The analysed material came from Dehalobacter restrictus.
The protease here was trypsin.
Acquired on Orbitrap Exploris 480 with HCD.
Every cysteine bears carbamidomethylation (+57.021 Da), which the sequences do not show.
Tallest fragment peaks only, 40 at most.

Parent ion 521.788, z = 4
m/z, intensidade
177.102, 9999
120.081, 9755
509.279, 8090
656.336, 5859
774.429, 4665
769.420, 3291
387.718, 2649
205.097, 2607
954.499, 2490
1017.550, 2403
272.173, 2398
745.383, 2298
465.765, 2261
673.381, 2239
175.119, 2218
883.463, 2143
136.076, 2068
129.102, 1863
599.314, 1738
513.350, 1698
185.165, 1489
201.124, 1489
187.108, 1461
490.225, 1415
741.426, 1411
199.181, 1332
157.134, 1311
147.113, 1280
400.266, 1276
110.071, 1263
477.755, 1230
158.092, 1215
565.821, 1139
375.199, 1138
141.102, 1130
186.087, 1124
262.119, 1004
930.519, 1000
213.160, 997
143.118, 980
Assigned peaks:
ion	m/z
y_1-NH3	158.092
y_1	175.119
internal IV-CO	185.165
internal NA	186.087
internal IS	201.124
internal IV	213.160
y_2	272.173
y_6²⁺	387.718
y_3	400.266
y_8²⁺	465.765
b_9²⁺	477.755
y_9²⁺	509.279
y_4	513.350
y_10²⁺	565.821
b_5	599.314
b_6	656.336
y_5	673.381
a_7	741.426
b_7	769.420
y_6	774.429
b_8	883.463
y_8	930.519
b_9	954.499
y_9	1017.550
Possible sequences:
1. DRIVDGLNAISGVTCLKPR: secure, 99%
PTMs: only the fixed ones
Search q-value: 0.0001
Source protein: Aminotransferase (GQ588_08620, A0A857DH78)
Observed mass: 2083.123 Da